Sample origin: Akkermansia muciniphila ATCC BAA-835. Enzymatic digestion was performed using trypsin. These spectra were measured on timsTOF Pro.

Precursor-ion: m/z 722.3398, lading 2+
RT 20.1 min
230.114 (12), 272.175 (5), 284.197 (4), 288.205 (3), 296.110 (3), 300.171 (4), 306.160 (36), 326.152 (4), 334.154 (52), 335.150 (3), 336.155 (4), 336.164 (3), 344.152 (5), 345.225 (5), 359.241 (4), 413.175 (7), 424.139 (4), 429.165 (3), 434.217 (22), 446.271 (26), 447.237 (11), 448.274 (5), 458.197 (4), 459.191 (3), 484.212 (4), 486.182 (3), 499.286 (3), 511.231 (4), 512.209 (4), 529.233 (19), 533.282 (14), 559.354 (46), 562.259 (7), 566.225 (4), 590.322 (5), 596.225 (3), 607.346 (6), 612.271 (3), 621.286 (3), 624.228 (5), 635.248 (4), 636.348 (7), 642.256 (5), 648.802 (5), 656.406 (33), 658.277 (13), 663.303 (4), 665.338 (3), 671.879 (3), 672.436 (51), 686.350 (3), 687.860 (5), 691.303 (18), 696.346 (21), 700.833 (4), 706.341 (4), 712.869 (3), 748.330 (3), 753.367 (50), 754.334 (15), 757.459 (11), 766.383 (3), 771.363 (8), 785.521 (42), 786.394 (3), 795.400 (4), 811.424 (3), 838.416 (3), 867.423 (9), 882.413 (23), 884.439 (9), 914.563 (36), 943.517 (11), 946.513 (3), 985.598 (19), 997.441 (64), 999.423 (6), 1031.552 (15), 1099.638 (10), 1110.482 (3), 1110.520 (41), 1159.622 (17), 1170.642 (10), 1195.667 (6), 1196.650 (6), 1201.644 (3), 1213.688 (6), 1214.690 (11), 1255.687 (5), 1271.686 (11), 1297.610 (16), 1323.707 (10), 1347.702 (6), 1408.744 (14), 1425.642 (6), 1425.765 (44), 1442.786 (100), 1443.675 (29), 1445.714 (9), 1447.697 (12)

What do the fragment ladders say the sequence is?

The precursor, m/z 722.3398 with charge state 2+, has neutral mass 1442.665 Da.

From a start of water plus a proton (19.018), the y ions read from the C-terminal end:
y2 335.150: +316.132 = a gap (could be C(+57.02) + R, in either order)
y3 434.217: +99.067 = V
y4 533.282: +99.065 = V
y5 696.346: +163.064 = Y
y6 753.367: +57.021 = G
y7 882.413: +129.046 = E
y8 997.441: +115.028 = D
y9 1110.520: +113.079 = L/I
The last y ion falls 333.15 short of MH+, which corresponds to a gap (could be F + W, in either order)

Beginning at a proton (1.007), read the b ions from the N-terminus:
b2 334.154: +333.147 = a gap (could be F + W, in either order)
b3 447.237: +113.083 = L/I
b4 562.259: +115.022 = D
b5 691.303: +129.044 = E
b6 748.330: +57.027 = G

Combined: [333.147 Da]LDEGYVV[316.132 Da]. These steps give only the mass of each gap. Any L could be I.

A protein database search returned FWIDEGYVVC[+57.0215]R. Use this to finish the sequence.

Gap 333.147 -> FW (333.148)
Gap 316.132 -> C[+57.0215]R (316.132)
The whole peptide comes to 1442.665 Da, against 1442.665 measured.

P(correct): 99%
Fragment annotation: a2 306.160, b2 334.154, y2 335.150, y3 434.217, b3 447.237, y4 533.282, b4 562.259, y10(2+) 648.802, b5 691.303, y5 696.346, b6 748.330, y6 753.367, y7 882.413, y8 997.441, y9 1110.520, prec 1443.675
Probably co-isolated: TQNNAELLLTGLR/2 at m/z 721.90, with b2 230.114, b3 344.152, y3 345.225, y4 446.271, b4 458.197, b5 529.233, y5 559.354, b6 658.277, y6 672.436, b7 771.363, y7 785.521, b8 884.439, y8 914.563, y9 985.598, y10 1099.638, y11 1213.688